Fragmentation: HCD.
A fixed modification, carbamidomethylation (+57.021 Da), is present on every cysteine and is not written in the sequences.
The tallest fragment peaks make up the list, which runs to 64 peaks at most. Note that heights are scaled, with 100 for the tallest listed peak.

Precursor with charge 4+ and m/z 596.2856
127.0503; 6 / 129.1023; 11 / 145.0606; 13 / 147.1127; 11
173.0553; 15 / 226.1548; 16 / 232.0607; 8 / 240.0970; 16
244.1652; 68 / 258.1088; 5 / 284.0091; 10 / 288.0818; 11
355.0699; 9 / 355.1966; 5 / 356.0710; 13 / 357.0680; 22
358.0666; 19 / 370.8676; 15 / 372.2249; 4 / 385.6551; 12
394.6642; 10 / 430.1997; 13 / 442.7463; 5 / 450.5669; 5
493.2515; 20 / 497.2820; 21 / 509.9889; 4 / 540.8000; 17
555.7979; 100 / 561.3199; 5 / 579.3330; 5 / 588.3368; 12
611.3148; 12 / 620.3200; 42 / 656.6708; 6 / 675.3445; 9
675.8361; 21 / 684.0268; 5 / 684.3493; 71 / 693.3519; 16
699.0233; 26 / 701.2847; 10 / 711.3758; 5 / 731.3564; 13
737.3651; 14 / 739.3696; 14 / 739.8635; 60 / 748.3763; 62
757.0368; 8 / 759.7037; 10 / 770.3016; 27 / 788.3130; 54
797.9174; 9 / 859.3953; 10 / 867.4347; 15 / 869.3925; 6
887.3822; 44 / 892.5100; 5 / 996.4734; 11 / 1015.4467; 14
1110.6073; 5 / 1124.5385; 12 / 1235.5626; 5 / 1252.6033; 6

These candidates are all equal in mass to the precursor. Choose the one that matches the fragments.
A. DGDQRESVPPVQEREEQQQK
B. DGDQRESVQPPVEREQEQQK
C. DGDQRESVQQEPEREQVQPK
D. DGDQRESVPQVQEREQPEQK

C (DGDQRESVQQEPEREQVQPK).

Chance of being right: 0.99
Fragment matches: y1 at 147.1127 | y2 at 244.1652 | y3 at 372.2249 | y7(2+) at 442.7463 | y9(2+) at 555.7979 | y9(3+) at 370.8676 | y10(2+) at 620.3200 | y11(2+) at 684.3493 | y12(2+) at 748.3763 | y13(2+) at 797.9174 | y17(3+) at 699.0233 | y18(3+) at 737.3651 | b2 at 173.0553 | b3 at 288.0818 | b6 at 701.2847 | b7 at 788.3130 | b7(2+) at 394.6642 | b8 at 887.3822 | b9 at 1015.4467 | y1-18 at 129.1023 | y2-18 at 226.1548 | y3-17 at 355.1966 | y6-17 at 711.3758 | y10-18(2+) at 611.3148 | y11-18(2+) at 675.3445 | y11-17(2+) at 675.8361 | y12-18(2+) at 739.3696 | y12-17(2+) at 739.8635 | b7-18 at 770.3016 | b7-18(2+) at 385.6551 | a2 at 145.0606 | a8 at 859.3953 | internal QE-18 at 240.0970 | internal QE at 258.1088